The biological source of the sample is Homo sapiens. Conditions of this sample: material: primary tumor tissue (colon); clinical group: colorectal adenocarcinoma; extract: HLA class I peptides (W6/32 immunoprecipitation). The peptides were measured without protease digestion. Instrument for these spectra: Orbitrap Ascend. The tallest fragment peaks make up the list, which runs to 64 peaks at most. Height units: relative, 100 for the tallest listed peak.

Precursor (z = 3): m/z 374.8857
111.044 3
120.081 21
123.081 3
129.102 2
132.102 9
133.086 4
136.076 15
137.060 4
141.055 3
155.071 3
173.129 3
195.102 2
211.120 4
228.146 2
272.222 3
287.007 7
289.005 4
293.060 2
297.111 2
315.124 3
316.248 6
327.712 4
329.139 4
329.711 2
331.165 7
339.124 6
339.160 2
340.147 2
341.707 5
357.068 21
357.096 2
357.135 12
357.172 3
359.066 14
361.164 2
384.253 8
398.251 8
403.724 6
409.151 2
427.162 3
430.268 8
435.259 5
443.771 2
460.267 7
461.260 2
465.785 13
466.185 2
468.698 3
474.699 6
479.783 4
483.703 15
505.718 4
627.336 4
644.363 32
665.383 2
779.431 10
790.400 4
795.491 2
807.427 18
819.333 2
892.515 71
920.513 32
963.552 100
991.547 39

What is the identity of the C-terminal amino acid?
That is leucine or isoleucine (L/I).

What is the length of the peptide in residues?
It contains 9 residues.

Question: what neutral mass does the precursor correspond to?
First m/z − 1.00728, then × 3: 1121.635 Da.

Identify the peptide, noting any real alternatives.
ARYPRYLAL [0.99]

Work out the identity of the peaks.
132.102 y1 | 136.076 Imm-Y | 211.120 b2-NH3 | 228.146 b2 | 627.336 b5-NH3 | 644.363 b5 | 779.431 a6 | 790.400 b6-NH3 | 807.427 b6 | 892.515 a7 | 920.513 b7 | 963.552 a8 | 991.547 b8

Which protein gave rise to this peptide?
Solute carrier family 12 member 9 (SLC12A9, Q9BXP2), residues 881 to 889.

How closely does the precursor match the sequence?
The calculated m/z comes out at 374.8855, for an error of +0.6 ppm.